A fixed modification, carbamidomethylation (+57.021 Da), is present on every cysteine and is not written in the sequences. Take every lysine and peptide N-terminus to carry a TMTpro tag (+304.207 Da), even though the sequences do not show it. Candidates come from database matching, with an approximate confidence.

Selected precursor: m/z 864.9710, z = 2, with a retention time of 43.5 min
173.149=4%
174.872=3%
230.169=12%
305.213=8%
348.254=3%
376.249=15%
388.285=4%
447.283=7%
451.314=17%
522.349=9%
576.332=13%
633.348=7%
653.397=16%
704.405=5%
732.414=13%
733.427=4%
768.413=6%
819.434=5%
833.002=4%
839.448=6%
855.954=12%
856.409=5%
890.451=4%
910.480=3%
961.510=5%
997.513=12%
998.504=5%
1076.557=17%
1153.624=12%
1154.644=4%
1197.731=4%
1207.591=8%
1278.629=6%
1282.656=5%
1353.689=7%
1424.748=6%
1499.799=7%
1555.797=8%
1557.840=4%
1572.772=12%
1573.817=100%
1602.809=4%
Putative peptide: AAEGVSAADMAK (99%)
Modifications: only the fixed ones | Molecular formula: C61[13C]14H127N15[15N]4O24S | Matched intensity: 51% | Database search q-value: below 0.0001 | Neutral mass: 1727.927 Da | Stretches of unproven order: none
Fragment assignments: 305.213 is intact tag; 348.254 is a1; 376.249 is b1; 447.283 is b2; 451.314 is y1; 522.349 is y2; 576.332 is b3; 633.348 is b4; 653.397 is y3; 732.414 is b5; 768.413 is y4; 819.434 is b6; 839.448 is y5; 855.954 is precursor-H2O++; 910.480 is y6; 961.510 is b8; 997.513 is y7; 1076.557 is b9; 1153.624 is y9; 1207.591 is b10; 1278.629 is b11; 1282.656 is y10; 1353.689 is y11

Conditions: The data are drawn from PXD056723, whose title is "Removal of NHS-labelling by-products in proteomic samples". Species in the dataset: Homo sapiens and Bos taurus. Digest: trypsin. Acquisition: HCD on Orbitrap Ascend.